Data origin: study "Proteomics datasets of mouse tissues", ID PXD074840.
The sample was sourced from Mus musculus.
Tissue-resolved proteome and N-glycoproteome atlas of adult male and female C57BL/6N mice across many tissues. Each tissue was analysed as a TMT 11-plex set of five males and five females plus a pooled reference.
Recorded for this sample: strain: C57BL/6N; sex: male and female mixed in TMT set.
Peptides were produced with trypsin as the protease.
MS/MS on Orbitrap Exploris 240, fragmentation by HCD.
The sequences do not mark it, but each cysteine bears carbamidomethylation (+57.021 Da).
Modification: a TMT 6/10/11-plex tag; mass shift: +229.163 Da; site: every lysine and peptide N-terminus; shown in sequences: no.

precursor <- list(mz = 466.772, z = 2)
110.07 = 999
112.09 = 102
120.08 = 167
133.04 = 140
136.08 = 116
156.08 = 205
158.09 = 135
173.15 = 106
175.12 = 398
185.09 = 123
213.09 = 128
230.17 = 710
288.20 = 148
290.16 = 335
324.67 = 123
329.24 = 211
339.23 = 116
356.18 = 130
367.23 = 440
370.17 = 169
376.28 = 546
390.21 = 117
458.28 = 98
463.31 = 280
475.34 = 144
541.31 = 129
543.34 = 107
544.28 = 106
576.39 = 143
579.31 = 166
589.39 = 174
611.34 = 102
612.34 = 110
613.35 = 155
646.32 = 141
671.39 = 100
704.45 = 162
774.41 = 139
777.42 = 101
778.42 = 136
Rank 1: IAEAGSR, probability 0.90
Monoisotopic mass: 931.5290 Da
Explained intensity: 20%
Order not shown by the fragments: I1-E3, A4-G5
Peaks accounted for:
m/z 175.12: y1
m/z 390.21: y4
m/z 543.34: b3
m/z 671.39: b5
m/z 158.09: y1-NH3
m/z 112.09: imm. R-NH3
m/z 230.17: intact tag